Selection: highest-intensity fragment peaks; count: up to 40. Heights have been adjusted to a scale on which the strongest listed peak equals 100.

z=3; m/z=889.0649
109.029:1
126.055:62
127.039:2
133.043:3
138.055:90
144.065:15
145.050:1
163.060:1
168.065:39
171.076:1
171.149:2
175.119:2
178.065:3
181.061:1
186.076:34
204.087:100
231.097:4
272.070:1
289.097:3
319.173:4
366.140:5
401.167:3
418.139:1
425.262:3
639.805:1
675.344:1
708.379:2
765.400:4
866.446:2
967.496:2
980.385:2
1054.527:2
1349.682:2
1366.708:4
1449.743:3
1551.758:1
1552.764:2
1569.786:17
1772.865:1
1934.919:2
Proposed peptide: VVN[+1298.4760]STTGPGEHLR (high)
Modifications: an N-glycan of composition HexNAc4Hex3 on N3
Formula: C107H177N23O55
Matched intensity: 76%
Bond coverage: 7 of 12
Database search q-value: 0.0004
Source protein: Thrombospondin-1 (Thbs1, P35441)
Residues: 1065-1077
Organism: Mus musculus
Measured neutral mass: 2664.173 Da
Explained peaks: HexNAc fragment oxonium = 138.055, HexNAc fragment oxonium = 144.065, HexNAc-2H2O oxonium = 168.065, a2 = 171.149, y1 = 175.119, HexNAc-H2O oxonium = 186.076, HexNAc oxonium = 204.087, HexHexNAc oxonium = 366.140, y3 = 425.262, y6 = 708.379, y7 = 765.400, y8 = 866.446, y9 = 967.496, y10 = 1054.527, Y0 = 1366.708, Y1 = 1569.786, Y2 = 1772.865, Y3 = 1934.919

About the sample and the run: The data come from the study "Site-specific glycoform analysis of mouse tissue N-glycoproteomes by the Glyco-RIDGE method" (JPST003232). The origin of the sample is Mus musculus. Conditions of this sample: material: spleen. Enzyme used for proteolysis: trypsin. Instrument = LTQ Orbitrap Velos.